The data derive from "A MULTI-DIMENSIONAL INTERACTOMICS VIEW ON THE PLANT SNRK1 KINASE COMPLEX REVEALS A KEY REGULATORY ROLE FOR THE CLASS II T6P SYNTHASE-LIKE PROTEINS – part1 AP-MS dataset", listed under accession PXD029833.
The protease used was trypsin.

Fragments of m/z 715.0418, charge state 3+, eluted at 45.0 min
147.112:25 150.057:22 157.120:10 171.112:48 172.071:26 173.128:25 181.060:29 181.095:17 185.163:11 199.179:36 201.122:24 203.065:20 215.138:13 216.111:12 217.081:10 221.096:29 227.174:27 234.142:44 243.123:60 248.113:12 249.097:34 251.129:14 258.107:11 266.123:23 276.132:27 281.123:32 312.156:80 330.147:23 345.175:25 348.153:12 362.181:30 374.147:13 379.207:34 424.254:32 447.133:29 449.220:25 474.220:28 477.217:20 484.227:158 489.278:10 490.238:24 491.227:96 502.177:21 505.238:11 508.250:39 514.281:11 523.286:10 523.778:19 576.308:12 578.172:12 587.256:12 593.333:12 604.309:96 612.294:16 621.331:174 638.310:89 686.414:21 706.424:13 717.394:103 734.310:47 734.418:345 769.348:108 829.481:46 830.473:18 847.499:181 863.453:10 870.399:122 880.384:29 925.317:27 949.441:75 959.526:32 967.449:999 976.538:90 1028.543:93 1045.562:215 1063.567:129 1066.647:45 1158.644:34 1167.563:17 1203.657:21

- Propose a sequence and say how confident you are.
  QHLEILLESIPTMFQESK [0.99]

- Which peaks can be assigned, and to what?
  {"y1": 147.112, "y2": 234.142, "y5": 638.310, "y6": 769.348, "y7": 870.399, "y8": 967.449, "y8^2+": 484.227, "y10": 1167.563, "b2": 266.123, "b3": 379.207, "b4": 508.250, "b5": 621.331, "b6": 734.418, "b7": 847.499, "b7^2+": 424.254, "b8": 976.538, "b9": 1063.567, "y3-H2O": 345.175, "y4-NH3": 474.220, "y8-H2O": 949.441, "b2-H2O": 248.113, "b2-NH3": 249.097, "b3-NH3": 362.181, "b4-H2O": 490.238, "b4-NH3": 491.227, "b5-NH3": 604.309, "b6-NH3": 717.394, "b7-H2O": 829.481, "b7-NH3": 830.473, "b9-H2O": 1045.562, "b9-H2O^2+": 523.286, "b9-NH3^2+": 523.778, "b10-H2O": 1158.644, "a5": 593.333, "a6": 706.424, "internal-SI-CO": 173.128, "internal-IL-CO": 199.179, "internal-SI": 201.122, "internal-ES": 217.081, "internal-IL": 227.174, "internal-QE": 258.107, "internal-FQ": 276.132, "internal-PTM": 330.147, "internal-PTMF": 477.217, "internal-PTMFQE": 734.310}

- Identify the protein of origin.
  Protein transport protein SEC24 B (SEC24B, Q9M291), residues 597 to 614; number of other genes with the same peptide: 5.